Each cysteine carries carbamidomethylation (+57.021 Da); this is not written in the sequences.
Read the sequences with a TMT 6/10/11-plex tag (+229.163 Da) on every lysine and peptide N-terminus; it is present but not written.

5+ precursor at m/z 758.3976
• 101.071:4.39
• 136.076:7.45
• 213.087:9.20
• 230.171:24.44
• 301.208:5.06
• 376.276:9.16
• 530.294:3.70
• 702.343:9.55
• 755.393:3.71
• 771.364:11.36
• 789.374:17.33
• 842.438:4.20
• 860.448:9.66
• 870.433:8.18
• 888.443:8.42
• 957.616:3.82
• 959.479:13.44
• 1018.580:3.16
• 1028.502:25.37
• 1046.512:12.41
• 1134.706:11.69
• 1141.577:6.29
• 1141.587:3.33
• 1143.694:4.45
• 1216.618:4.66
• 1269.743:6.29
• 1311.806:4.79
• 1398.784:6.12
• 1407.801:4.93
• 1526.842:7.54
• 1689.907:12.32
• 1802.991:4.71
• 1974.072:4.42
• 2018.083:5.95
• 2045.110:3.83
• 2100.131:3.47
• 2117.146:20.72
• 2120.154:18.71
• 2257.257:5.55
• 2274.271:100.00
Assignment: YHGDSVASLGTQPDLGSALYQENYKQMK
Est. probability: 0.99
Chemical formula: C159[13C]12H266N39[15N]3O52S; Theoretical neutral mass: 3786.9496 Da; Backbone bonds with an ion: 14 of 27; From protein: Methylcrotonoyl-CoA carboxylase beta chain, mitochondrial (MCCC2, Q9HCC0); Residues: 23-50; Termini: one end was not made by the enzyme; Residues the ladder does not order: Y1-H2, G3-D4, L9-G10, T11-L15, G16-A18, N23-M27
Ions assigned: 1028.50 = b8-H2O, 230.17 = cleaved tag, 789.37 = b5, 959.48 = b7, 1046.51 = b8, 1689.91 = y9, 771.36 = b5-H2O, 860.45 = a6, 702.34 = b4, 213.09 = int(PD), 376.28 = y1, 888.44 = b6, 870.43 = b6-H2O, 1526.84 = y8, 136.08 = imm(Y), 1269.74 = y6, 1398.78 = y7, 2018.08 = y13, 1802.99 = y10, 1216.62 = b10, 101.07 = imm(Q), 530.29 = b2, 1141.59 = b9-H2O

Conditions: The analysed material came from Homo sapiens. Conditions of this sample: strain: iPSC line with NKX2-1 GFP and SFTPC tdTomato reporters; material: iPSC-derived alveolar epithelial type 2 cells; genotype: doxycycline-inducible KRAS G12D in AAVS1; extract: whole proteome; tmt mix: doxycycline vs vehicle. Proteolytic enzyme: trypsin. Acquisition instrument: Q Exactive HF-X. Fragment m/z values are singly charged equivalents where a charge could be assigned, and as recorded otherwise.